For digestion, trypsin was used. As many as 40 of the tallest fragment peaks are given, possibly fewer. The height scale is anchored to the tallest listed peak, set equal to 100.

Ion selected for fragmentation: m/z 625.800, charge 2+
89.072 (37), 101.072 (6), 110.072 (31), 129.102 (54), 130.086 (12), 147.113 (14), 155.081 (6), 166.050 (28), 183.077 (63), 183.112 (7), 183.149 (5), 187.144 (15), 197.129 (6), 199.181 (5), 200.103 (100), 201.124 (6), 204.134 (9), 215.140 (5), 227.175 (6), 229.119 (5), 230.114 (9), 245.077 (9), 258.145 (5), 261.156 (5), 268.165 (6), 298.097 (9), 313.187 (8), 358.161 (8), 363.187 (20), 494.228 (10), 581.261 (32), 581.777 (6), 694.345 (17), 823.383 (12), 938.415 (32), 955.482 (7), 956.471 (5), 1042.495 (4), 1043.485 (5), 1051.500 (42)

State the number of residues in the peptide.
Peptide length = 11 residues.

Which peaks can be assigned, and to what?
- 101.072: Imm-Q
- 129.102: y(1)-H2O
- 130.086: y(1)-NH3
- 147.113: y(1)
- 183.077: b(2)-NH3
- 183.112: int(LS-H2O)
- 200.103: b(2)
- 201.124: int(LS)
- 229.119: int(LD)
- 245.077: int(DE)
- 258.145: y(2)-H2O
- 313.187: b(3)
- 358.161: int(LDE)
- 363.187: y(3)
- 494.228: y(4)
- 581.261: y(5)
- 694.345: y(6)
- 823.383: y(7)
- 938.415: y(8)
- 1051.500: y(9)

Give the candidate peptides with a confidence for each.
AQLDELSMSEK (99%)

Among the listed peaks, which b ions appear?
b2 and b3.

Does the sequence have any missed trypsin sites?
The peptide contains none.